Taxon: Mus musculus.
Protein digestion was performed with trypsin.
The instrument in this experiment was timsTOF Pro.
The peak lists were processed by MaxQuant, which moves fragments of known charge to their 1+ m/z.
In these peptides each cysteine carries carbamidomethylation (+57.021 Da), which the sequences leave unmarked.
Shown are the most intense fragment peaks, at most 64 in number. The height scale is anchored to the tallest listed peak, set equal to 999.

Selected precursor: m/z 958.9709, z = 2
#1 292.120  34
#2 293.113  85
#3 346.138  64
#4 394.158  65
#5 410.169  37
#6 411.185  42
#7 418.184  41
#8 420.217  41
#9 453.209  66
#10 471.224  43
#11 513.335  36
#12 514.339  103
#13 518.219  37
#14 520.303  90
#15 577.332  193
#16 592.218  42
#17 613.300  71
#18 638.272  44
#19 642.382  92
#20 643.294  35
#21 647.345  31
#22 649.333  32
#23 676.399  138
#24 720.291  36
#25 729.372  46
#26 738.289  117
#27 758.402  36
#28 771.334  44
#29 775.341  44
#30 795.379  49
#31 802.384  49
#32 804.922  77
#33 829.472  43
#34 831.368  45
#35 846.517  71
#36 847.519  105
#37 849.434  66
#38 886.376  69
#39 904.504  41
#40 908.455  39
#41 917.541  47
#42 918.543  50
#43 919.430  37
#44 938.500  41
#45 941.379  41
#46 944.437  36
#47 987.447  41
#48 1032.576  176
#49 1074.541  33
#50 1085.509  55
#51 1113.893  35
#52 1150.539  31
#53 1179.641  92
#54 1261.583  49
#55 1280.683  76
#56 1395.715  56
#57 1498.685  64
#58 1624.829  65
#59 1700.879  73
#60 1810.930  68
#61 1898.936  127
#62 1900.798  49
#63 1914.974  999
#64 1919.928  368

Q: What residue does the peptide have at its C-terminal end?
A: That is lysine (K).

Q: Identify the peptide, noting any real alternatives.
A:
* YETQDTFN(+0.98)AGIVGPLYK	firm

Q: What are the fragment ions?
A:
b2: 293.113
b3: 394.158
y4: 520.303
y5: 577.332
y6: 676.399
b6-H2O: 720.291
b6: 738.289
y8-NH3: 829.472
y8: 846.517
y9: 917.541
y9 13C: 918.543
y10: 1032.576
y11: 1179.641
y12: 1280.683
y13: 1395.715
y15: 1624.829

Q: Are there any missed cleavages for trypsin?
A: Zero.